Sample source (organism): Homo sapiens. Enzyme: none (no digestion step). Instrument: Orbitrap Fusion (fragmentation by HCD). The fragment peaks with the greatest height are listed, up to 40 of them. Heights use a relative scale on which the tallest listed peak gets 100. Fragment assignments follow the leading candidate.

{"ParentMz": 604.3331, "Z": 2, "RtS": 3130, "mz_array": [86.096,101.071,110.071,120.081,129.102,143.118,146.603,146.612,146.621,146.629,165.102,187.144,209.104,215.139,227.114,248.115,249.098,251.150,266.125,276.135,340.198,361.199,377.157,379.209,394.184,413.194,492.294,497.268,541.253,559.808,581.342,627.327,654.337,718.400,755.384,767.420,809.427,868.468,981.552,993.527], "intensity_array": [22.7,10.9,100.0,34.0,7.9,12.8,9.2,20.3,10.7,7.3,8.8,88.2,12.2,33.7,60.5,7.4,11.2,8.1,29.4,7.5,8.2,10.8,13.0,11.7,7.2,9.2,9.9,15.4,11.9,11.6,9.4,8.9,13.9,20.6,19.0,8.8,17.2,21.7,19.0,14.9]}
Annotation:
- Imm-L/I, 86.10
- Imm-Q, 101.07
- Imm-H, 110.07
- Imm-F, 120.08
- a2, 187.14
- y2-H2O, 209.10
- b2, 215.14
- y2, 227.11
- internal IH, 251.15
- internal QH, 266.13
- internal FQ, 276.14
- y3, 340.20
- internal HQI, 379.21
- internal QHQ, 394.18
- internal FQH, 413.19
- internal HQII, 492.29
- y8^2, 497.27
- internal FQHQ, 541.25
- b9^2, 559.81
- y5, 581.34
- b5, 627.33
- y6, 718.40
- b6, 755.38
- b7, 868.47
- b8, 981.55
- y8, 993.53
Rank 1: TLFQHQIIHA [99%]
Elemental formula: C56H86N16O14
Calculated monoisotopic mass: 1206.6509 Da
Mass error: +0.6 ppm
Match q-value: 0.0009
From protein: Zinc finger protein 7 (ZNF7, P17097)
Taxon: Homo sapiens